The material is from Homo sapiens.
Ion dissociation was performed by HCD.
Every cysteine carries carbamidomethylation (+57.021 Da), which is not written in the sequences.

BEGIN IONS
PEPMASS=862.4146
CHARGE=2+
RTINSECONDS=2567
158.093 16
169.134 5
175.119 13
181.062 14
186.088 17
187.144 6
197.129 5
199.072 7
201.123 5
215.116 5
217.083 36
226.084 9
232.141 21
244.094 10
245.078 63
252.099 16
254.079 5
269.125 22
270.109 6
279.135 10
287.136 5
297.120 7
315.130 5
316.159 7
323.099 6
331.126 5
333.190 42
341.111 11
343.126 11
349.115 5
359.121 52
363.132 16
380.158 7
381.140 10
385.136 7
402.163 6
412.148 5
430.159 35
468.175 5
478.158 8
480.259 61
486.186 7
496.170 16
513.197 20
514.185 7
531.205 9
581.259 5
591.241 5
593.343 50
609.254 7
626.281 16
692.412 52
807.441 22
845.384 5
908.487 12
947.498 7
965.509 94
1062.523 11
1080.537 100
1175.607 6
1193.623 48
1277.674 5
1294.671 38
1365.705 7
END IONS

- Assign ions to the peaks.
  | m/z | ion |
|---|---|
| 175.12 | y1 |
| 232.14 | y2 |
| 333.19 | y3 |
| 480.26 | y4 |
| 593.34 | y5 |
| 692.41 | y6 |
| 807.44 | y7 |
| 908.49 | y8 |
| 965.51 | y9 |
| 1080.54 | y10 |
| 1193.62 | y11 |
| 1294.67 | y12 |
| 1365.71 | y13 |
| 245.08 | b2 |
| 359.12 | b3 |
| 430.16 | b4 |
| 531.21 | b5 |
| 158.09 | y1-NH3 |
| 215.12 | y2-NH3 |
| 316.16 | y3-NH3 |
| 947.50 | y9-H2O |
| 1062.52 | y10-H2O |
| 1175.61 | y11-H2O |
| 341.11 | b3-H2O |
| 412.15 | b4-H2O |
| 513.20 | b5-H2O |
| 514.19 | b5-NH3 |
| 626.28 | b6-H2O |
| 217.08 | a2 |
| 331.13 | a3 |
| 402.16 | a4 |
| 186.09 | internal-NA |
| 226.08 | internal-EN-H2O |
| 244.09 | internal-EN |
| 269.13 | internal-NAT-H2O |
| 287.14 | internal-NAT |
| 297.12 | internal-ENA-H2O |
| 315.13 | internal-ENA |

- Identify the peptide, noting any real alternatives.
  1) DENATLDGTDVLFTGR - almost certain

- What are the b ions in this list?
  b2, b3, b4 and b5.